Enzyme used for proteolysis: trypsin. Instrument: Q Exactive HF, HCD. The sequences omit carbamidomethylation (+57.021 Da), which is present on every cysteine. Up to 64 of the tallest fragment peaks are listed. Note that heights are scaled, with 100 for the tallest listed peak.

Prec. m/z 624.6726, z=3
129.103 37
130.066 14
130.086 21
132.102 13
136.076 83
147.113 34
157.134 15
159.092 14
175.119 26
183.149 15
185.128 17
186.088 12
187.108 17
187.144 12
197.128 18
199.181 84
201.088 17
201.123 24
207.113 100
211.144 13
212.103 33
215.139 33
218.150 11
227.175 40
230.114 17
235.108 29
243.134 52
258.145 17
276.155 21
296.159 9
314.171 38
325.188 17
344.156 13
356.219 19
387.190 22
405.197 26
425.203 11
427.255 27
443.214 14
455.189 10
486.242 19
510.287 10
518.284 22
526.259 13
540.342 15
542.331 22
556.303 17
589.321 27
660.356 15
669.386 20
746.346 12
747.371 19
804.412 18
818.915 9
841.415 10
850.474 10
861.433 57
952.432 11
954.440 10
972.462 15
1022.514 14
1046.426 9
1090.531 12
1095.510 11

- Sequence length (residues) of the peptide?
  Its length is 18 residues.

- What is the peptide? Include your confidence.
  LLEALELTQGGSAAIEEK
Estimated confidence: 0.99
Close rivals: -

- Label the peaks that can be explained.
  199.181 a2; 861.433 y9; 227.175 b2; 314.171 internal LEA; 129.103 y1-H2O; 147.113 y1; 212.103 internal SAA-H2O; 427.255 b4; 589.321 y5; 405.197 y3; 387.190 y3-H2O; 518.284 y4; 276.155 y2; 130.086 y1-NH3; 669.386 b6; 356.219 b3; 486.242 y10-H2O²⁺; 804.412 y8; 230.114 internal SAA; 258.145 y2-H2O; 660.356 y6; 972.462 y10-NH3; 540.342 b5; 443.214 internal EALE; 130.066 y2-NH3²⁺; 344.156 internal TQGG; 1090.531 y11; 296.159 internal LEA-H2O

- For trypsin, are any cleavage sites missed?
  Zero.

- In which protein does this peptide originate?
  Myosin-1 (myo-1, P02567, Caenorhabditis elegans), residues 894 to 911.

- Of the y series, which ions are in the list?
  y1, y2, y3, y4, y5, y6, y8, y9 and y11.